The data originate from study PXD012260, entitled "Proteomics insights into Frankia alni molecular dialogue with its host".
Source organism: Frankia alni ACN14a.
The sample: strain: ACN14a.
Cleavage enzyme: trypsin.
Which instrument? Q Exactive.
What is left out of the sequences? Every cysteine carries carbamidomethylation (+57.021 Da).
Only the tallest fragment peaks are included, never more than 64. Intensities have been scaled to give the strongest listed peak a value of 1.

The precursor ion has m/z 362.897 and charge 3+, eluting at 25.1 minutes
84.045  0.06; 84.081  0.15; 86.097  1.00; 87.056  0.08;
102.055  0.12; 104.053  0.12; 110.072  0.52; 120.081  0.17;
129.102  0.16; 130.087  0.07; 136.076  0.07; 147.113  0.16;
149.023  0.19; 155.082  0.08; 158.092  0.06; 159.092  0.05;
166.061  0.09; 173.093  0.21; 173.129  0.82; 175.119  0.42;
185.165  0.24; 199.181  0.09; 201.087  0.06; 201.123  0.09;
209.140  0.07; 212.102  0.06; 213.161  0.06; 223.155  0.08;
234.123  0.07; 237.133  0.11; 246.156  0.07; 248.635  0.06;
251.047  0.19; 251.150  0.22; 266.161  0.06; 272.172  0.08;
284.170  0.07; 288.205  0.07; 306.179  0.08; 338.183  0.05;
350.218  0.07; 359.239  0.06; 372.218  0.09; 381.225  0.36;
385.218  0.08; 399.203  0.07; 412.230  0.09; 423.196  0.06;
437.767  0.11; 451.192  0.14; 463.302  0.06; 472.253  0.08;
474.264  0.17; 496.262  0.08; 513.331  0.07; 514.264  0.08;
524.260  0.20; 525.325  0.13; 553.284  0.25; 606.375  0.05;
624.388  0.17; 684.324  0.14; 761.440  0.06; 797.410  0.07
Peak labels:
y1 147.113
y2 284.170
y4 412.230
y6 624.388
y7 761.440
y7(2+) 381.225
y8(2+) 437.767
b2 213.161
b4 463.302
y1-H2O 129.102
y1-NH3 130.087
y2-H2O 266.161
y3-NH3 338.183
a2 185.165
int. LHV 350.218
Imm-K-NH3 84.081
Imm-L/I 86.097
Imm-H 110.072
First choice: VLLHVLGAHK (confident, 99%)
PTMs: none
Elemental formula: C51H87N15O11
Theoretical neutral mass: 1085.6709 Da
Share of listed intensity explained: 38%
Bond coverage: 6 of 9
From protein: Glycosyltransferase 2-like domain-containing protein (FRAAL6262, Q0RCE0)
Residues: 143-152
Protein's organism: Frankia alni
Order taken from the database: V1-L2, V5-L6, G7-A8